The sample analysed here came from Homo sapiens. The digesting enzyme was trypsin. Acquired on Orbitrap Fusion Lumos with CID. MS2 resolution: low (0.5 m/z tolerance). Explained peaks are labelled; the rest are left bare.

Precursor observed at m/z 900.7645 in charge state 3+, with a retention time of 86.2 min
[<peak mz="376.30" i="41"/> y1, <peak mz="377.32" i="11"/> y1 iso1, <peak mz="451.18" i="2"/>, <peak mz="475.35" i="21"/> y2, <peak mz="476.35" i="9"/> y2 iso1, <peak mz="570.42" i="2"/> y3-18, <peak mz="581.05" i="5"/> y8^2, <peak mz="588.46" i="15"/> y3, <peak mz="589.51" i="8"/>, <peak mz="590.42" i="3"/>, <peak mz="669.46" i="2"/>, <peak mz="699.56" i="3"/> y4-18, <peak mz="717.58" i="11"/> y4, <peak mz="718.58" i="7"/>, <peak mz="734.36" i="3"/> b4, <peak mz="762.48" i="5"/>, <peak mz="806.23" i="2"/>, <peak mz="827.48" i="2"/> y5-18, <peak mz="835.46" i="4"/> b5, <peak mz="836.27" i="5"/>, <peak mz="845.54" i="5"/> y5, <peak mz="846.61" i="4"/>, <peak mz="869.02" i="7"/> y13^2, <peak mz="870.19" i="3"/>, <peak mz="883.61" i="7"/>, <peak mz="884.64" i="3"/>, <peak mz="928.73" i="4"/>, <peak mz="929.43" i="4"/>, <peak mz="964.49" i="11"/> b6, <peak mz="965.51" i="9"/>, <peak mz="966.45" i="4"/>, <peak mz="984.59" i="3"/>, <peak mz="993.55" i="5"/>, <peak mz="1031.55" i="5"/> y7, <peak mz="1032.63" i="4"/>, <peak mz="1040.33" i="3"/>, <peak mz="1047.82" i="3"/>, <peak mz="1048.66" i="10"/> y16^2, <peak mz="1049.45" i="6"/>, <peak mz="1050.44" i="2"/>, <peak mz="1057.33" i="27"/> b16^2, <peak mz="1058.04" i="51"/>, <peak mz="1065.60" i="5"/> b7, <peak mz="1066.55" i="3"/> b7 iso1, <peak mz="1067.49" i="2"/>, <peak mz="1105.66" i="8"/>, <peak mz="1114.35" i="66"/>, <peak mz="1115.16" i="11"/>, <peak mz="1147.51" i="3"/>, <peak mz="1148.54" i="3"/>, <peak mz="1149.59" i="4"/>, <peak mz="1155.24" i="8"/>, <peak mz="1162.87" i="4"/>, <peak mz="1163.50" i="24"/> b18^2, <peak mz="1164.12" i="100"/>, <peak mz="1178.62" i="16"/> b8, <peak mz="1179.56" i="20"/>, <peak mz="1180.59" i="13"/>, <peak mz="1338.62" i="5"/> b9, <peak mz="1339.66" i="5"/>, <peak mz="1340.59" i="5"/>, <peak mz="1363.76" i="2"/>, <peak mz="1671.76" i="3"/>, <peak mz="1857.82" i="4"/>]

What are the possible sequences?
[+229.1629]-NNM[+15.9949]ETETLC[+57.0215]SDEDAQELVK[+229.1629] (prob. 99%)

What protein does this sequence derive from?
Rap guanine nucleotide exchange factor 6 (RAPGEF6, Q8TEU7), residues 832 to 850.

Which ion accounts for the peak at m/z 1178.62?
m/z 1178.62, ion b8, the first 8 residues (NNMETETL), charge 1+.